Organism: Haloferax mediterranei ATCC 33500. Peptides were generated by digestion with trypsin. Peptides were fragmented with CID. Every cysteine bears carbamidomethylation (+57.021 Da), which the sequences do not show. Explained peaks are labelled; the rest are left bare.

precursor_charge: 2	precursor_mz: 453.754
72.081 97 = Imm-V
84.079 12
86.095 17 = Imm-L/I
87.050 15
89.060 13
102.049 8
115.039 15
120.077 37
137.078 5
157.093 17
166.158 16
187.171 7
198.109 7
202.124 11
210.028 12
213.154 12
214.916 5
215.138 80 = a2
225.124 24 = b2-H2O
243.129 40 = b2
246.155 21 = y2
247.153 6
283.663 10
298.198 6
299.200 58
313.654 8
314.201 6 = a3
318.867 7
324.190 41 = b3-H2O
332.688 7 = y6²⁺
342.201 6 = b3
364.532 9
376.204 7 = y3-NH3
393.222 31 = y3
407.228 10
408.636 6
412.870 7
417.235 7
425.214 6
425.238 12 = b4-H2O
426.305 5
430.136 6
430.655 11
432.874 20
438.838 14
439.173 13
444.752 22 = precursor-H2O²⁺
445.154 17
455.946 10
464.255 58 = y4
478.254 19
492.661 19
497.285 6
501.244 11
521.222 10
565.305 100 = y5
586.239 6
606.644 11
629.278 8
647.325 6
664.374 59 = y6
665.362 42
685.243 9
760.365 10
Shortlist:
1) EIVTAFAR, 98%
Modified residues: none | Matched intensity: 52% | Source protein: Acyl-CoA carboxylase subunit beta (HFX_1513, I3R4R0) | Position in protein: 373-380 | Species: Haloferax mediterranei